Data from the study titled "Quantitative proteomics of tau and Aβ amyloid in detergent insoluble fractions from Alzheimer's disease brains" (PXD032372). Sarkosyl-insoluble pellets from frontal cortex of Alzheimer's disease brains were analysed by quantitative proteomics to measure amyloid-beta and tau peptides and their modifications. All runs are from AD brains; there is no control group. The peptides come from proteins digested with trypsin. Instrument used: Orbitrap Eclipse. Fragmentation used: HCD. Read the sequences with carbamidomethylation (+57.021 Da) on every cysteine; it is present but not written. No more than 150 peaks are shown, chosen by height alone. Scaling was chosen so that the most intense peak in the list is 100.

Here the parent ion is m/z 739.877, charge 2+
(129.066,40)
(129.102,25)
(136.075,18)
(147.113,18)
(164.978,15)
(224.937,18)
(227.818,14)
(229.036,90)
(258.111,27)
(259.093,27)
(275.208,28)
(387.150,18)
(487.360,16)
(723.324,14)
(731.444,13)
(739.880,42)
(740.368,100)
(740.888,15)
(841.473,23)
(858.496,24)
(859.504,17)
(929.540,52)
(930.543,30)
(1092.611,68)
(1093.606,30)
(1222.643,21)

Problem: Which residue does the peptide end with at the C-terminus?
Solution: Residue: lysine (K).

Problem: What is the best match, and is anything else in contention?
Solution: GAEEYAQQDVLKK
Estimated probability: 0.99

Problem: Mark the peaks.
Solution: y9 = 1092.611; y8 = 929.540; prec^2+ = 739.880; b2 = 129.066; y9 M+1 = 1093.606; y8 M+1 = 930.543; y2 = 275.208; b3 = 258.111; internal EE = 259.093; y1-18 = 129.102; y7 = 858.496; y7-17 = 841.473; y1 = 147.113; b4 = 387.150; imm Y = 136.075; y7 M+1 = 859.504; y4 = 487.360

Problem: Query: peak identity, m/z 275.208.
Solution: m/z 275.208, ion y2, the last 2 residues (KK), charge 1+.

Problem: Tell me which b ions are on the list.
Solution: b2, b3 and b4.

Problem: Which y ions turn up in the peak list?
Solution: y1, y2, y4, y7, y8 and y9.